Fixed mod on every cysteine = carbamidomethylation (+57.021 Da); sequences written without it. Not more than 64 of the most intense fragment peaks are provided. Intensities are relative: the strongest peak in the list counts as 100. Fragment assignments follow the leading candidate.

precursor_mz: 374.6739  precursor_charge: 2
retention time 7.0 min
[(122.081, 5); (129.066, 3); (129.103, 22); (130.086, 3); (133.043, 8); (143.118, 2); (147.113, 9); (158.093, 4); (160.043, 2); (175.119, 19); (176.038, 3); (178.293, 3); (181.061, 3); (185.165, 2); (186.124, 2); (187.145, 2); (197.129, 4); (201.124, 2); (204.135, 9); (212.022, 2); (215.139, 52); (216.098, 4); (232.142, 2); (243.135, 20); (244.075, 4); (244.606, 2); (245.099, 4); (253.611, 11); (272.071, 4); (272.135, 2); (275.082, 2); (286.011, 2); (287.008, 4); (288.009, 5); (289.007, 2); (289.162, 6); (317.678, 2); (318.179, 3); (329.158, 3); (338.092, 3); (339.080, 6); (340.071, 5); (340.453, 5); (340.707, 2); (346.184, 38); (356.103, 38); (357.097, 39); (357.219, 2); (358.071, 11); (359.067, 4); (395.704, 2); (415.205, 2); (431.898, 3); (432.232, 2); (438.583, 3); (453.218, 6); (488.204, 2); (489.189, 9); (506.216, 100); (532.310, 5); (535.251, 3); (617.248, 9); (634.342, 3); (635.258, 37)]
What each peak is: 175.12 -> y1 +R, 232.14 -> y2 +G, 289.16 -> y3 +G, 346.18 -> y4 +G, 506.22 -> y5 +C, 253.61 -> y5++, 635.26 -> y6 +E, 243.14 -> b2 +LE, 158.09 -> y1-NH3, 272.14 -> y3-NH3, 329.16 -> y4-NH3, 489.19 -> y5-NH3, 245.10 -> y5-NH3++, 617.25 -> y6-H2O, 215.14 -> a2, 275.08 -> internal CGG, 133.04 -> immonium C(cam)
Leading candidate: LECGGGR (firm)
PTMs: only the fixed ones
Monoisotopic mass: 747.3334 Da
Intensity explained: 56%
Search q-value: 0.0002
Observed mass: 747.333 Da
Order not shown by the fragments: none

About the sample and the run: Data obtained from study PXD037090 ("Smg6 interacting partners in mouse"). Sample: Mus musculus. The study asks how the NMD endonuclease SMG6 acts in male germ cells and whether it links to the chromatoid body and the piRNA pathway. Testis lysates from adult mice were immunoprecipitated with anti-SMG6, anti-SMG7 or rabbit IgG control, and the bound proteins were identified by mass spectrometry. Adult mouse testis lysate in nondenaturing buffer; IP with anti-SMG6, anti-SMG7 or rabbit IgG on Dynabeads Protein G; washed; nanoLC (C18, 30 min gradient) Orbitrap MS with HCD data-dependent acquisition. Conditions of this sample: material: chromatoid body from testis; genotype: Smg6 germ-cell conditional knockout (Ngn3-Cre); extract: DDX4 immunoprecipitation (chromatoid body isolation). The protein sample was treated with trypsin for digestion. Acquisition: HCD on LTQ Orbitrap Elite.